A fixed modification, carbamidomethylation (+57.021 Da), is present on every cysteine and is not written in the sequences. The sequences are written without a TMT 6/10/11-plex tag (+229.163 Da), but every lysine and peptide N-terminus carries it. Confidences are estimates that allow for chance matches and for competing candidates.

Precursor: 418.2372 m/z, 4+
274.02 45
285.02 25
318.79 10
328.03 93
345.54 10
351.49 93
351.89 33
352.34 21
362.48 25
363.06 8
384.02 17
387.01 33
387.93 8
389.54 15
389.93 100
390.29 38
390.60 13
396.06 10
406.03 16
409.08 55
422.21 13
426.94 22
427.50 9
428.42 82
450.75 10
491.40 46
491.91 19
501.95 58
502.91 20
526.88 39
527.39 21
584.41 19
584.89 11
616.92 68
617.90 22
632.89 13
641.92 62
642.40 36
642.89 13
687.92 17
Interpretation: HKQ(deam)EADDIVR 0.65; or HKQEADDIVR selected as M+1 0.05
Either deamidation, or the instrument picked a heavier isotope.
Annotated peaks under the best match: 274.02 [y2]; 387.01 [y3]; 501.95 [y4]; 616.92 [y5]; 687.92 [y6]; 409.08 [y7^2+]; 362.48 [b2^2+]; 526.88 [b5^2+]; 351.89 [b5^3+]; 584.89 [b6^2+]; 390.29 [b6^3+]; 641.92 [b7^2+]; 428.42 [b7^3+]; 387.93 [y3 iso1]; 502.91 [y4 iso1]; 617.90 [y5 iso1]

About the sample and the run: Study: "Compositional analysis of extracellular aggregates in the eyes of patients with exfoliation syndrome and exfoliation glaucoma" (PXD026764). The sample was obtained from Homo sapiens. The sample: material: lens capsule; fraction: 17% acetonitrile elution step. Proteolysis: trypsin. MS/MS on Orbitrap Fusion, fragmentation by CID. The fragment scans are low resolution (about ±0.5 m/z).